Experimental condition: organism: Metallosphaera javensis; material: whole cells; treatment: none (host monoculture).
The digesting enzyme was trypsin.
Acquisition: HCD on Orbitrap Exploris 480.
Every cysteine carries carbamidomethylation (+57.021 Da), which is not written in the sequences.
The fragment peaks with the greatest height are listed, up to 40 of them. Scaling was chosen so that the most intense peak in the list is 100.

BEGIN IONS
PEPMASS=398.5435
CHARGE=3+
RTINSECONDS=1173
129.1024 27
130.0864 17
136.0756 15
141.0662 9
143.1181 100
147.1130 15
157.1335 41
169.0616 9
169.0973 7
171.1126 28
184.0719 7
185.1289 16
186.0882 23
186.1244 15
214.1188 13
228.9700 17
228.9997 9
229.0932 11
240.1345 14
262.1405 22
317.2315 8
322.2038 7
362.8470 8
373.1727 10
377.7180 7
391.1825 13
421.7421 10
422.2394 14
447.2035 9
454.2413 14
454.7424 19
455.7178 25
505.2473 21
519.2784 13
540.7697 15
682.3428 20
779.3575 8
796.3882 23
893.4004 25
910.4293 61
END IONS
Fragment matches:
m/z 147.1130: y1 +K
m/z 262.1405: y2 +D
m/z 391.1825: y3 +E
m/z 519.2784: y4 +K
m/z 682.3428: y5 +Y
m/z 796.3882: y6 +N
m/z 910.4293: y7 +N
m/z 455.7178: y7++
m/z 505.2473: y8++ +V
m/z 540.7697: y9++ +A
m/z 185.1289: b2 +LA
m/z 129.1024: y1-H2O
m/z 130.0864: y1-NH3
m/z 373.1727: y3-H2O
m/z 779.3575: y6-NH3
m/z 893.4004: y7-NH3
m/z 447.2035: y7-NH3++
m/z 157.1335: a2
m/z 143.1181: AV-CO internal
m/z 171.1126: AV internal
m/z 186.1244: VN-CO internal
m/z 214.1188: VN internal
m/z 229.0932: NN internal
m/z 136.0756: Imm-Y
Rank 1: LAVNNYKEDK [99%]
Molecular formula: C52H84N14O18
Monoisotopic mass: 1192.6088 Da